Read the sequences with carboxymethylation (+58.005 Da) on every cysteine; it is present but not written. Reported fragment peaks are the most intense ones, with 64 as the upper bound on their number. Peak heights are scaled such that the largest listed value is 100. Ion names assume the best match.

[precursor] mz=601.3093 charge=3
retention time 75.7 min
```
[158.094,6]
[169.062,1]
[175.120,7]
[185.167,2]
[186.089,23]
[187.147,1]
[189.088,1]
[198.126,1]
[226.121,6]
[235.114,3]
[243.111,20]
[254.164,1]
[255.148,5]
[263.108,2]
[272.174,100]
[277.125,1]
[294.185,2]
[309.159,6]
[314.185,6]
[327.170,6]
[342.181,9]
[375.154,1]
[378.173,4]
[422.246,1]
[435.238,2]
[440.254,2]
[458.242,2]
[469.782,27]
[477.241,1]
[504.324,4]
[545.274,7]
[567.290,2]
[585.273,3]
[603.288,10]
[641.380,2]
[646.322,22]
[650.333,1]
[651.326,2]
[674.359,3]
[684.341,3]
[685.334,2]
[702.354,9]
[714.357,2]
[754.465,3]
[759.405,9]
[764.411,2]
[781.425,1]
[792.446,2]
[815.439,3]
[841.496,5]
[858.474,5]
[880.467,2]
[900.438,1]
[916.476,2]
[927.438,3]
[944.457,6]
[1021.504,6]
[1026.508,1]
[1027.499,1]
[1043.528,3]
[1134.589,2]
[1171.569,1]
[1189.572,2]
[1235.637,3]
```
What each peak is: [(158.094, "a2+"), (169.062, "b2-NH3+"), (175.120, "y1+"), (186.089, "b2+"), (189.088, "internal TS"), (198.126, "internal PQ-CO"), (226.121, "internal PQ"), (235.114, "internal M(diox)V-CO"), (243.111, "b3+"), (254.164, "y2-H2O+"), (255.148, "y2-NH3+"), (263.108, "internal M(diox)V"), (272.174, "y2+"), (277.125, "internal LM(diox)"), (309.159, "internal PQT-H2O"), (314.185, "a4+"), (327.170, "internal PQT"), (342.181, "b4+"), (375.154, "internal TSAD"), (378.173, "internal TLM(diox)"), (440.254, "internal PQTL"), (458.242, "y4+"), (477.241, "internal TLM(diox)V"), (545.274, "y5+"), (567.290, "b6+"), (603.288, "internal PQTLM(diox)"), (646.322, "y6+"), (650.333, "b7-H2O+"), (702.354, "internal PQTLM(diox)V"), (759.405, "y7+"), (781.425, "b8+"), (858.474, "y8+"), (927.438, "b9-NH3+"), (944.457, "b9+"), (1021.504, "y9+"), (1026.508, "b10-NH3+"), (1043.528, "b10+"), (1134.589, "y10+"), (1235.637, "y11+")]
Top hit: NAGVPQTLM(diox)VITSADPR (prob. 90%)
PTMs: dioxidation on M9 | Calculated monoisotopic mass: 1800.9040 Da | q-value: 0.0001 | Precursor neutral mass: 1800.906 Da | Order not fixed by the main ion series: N1-A2, P5-Q6, A14-D15

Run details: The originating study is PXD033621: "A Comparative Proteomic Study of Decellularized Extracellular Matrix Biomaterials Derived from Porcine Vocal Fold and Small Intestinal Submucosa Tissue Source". The sample was sourced from Sus scrofa. The sample: material: small intestinal submucosa; treatment: decellularized (commercial). Cleavage enzyme: trypsin. Instrument: Orbitrap Fusion.